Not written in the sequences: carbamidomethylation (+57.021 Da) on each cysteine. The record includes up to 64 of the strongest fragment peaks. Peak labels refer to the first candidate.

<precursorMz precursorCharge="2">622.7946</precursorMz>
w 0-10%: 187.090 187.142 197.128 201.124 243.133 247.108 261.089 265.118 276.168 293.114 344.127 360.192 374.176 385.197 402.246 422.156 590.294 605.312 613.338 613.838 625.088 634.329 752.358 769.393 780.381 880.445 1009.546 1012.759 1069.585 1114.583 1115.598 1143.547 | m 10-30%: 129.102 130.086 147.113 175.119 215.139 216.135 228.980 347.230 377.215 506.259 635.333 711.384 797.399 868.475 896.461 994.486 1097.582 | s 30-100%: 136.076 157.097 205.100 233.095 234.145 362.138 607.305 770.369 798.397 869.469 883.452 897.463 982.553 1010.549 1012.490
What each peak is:
* 175.119 = y1
* 276.168 = y2
* 377.215 = y3
* 506.259 = y4
* 607.305 = y5
* 770.369 = y6
* 883.452 = y7
* 1012.490 = y8
* 1143.547 = y9
* 233.095 = b2
* 362.138 = b3
* 360.192 = y3-NH3
* 752.358 = y6-H2O
* 994.486 = y8-H2O
* 344.127 = b3-H2O
* 205.100 = a2
* 215.139 = int(EL-CO)
* 243.133 = int(EL)
* 247.108 = int(YT-H2O)
* 261.089 = int(ME)
* 265.118 = int(YT)
* 374.176 = int(MEL)
* 136.076 = Y immonium
Putative IDs:
#1 TMELYTETTR (confidence 0.99)
PTMs: none
Elemental formula: C52H85N13O20S
Calculated mass: 1243.5755 Da
Mass error: -0.6 ppm
Intensity explained: 49%
Cleavages seen: 9 of 9
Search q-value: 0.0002
Neutral mass: 1243.575 Da

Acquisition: Sample conditions: organism: Metallosphaera javensis; material: whole cells; treatment: none (host monoculture). Cleaved with trypsin. MS/MS on Orbitrap Exploris 480, fragmentation by HCD.